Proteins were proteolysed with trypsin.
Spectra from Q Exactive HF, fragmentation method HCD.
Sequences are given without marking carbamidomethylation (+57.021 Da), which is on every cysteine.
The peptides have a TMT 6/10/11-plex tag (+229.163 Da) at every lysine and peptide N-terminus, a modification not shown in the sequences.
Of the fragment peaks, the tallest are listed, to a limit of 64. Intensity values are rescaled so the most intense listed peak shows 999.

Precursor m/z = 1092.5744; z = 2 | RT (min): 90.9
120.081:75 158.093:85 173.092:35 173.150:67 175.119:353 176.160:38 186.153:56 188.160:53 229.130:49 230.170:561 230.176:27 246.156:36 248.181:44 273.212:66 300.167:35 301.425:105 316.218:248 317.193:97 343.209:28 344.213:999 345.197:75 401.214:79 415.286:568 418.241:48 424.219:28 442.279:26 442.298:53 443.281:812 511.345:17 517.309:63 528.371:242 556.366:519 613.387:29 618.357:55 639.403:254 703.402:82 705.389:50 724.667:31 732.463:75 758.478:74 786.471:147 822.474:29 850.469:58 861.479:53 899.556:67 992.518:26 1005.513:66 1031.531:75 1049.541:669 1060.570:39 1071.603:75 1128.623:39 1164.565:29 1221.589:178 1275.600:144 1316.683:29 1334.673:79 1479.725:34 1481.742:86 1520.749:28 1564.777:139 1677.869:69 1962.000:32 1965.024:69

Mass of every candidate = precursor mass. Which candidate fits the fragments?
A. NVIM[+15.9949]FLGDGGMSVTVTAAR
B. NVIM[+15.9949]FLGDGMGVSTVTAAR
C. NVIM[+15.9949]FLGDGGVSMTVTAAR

B. The counts of b and y ions that match are 17 for A, 19 for B and 17 for C.

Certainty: 0.99
Fragment annotation:
120.081 immonium F
158.093 y1-NH3+
173.092 TA internal
175.119 y1+
229.130 y2-NH3+
230.170 whole tag
246.156 y2+
300.167 y3-NH3+
316.218 a1+
317.193 y3+
344.213 b1+
401.214 y4-NH3+
415.286 a2+
418.241 y4+
443.281 b2+
517.309 y5+
528.371 a3+
556.366 b3+
618.357 y6+
639.403 b4-CH4SO+
703.402 b4+
705.389 y7+
786.471 b5-CH4SO+
822.474 a5+
850.469 b5+
861.479 y9+
899.556 b6-CH4SO+
992.518 y10+
1031.531 y11-H2O+
1049.541 y11+
1060.570 precursor-CH4SO++
1071.603 b8-CH4SO+
1128.623 b9-CH4SO+
1164.565 y12+
1221.589 y13+
1316.683 b11-CH4SO+
1334.673 y14+
1481.742 y15+
1564.777 y16-CH4SO+
1677.869 y17-CH4SO+